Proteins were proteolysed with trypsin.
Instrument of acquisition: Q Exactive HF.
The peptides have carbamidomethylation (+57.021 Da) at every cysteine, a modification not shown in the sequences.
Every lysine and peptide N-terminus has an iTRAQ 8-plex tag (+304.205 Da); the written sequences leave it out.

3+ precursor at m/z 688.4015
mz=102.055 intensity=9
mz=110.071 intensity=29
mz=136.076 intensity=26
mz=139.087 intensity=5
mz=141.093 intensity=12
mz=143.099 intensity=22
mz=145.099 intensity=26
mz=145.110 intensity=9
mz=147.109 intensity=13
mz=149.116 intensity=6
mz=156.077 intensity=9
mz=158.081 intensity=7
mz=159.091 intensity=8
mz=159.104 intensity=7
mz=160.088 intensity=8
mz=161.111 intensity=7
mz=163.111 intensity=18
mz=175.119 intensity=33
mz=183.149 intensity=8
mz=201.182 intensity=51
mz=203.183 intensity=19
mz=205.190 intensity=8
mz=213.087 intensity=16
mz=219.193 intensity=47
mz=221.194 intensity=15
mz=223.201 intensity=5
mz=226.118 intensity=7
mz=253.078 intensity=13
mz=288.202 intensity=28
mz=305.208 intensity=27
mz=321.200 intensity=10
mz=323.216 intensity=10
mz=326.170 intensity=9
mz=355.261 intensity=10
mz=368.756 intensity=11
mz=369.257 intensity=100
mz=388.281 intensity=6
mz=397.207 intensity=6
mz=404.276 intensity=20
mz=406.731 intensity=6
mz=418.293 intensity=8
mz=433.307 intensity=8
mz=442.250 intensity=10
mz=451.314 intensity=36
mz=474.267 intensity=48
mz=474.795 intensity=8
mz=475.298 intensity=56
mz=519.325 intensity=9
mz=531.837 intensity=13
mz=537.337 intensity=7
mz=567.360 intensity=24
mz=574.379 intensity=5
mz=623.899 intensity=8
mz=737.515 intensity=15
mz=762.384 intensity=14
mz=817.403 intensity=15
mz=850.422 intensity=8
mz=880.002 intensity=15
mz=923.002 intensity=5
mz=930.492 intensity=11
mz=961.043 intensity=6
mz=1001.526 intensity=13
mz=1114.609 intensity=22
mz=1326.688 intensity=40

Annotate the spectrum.
175.12 (y1); 288.20 (y2); 474.27 (y4); 817.40 (y7); 930.49 (y8); 1001.53 (y9); 1114.61 (y10); 1326.69 (y12); 737.52 (b1); 369.26 (b1++); 475.30 (b3++); 531.84 (b4++); 567.36 (b5++); 623.90 (b6++); 213.09 (internal PD); 326.17 (internal PDI); 397.21 (internal PDIA); 102.06 (immonium E)

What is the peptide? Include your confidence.
KPDIAIEVDGELR 99%

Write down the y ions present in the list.
y1, y2, y4, y7, y8, y9, y10 and y12.

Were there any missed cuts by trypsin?
Missed cleavages: none.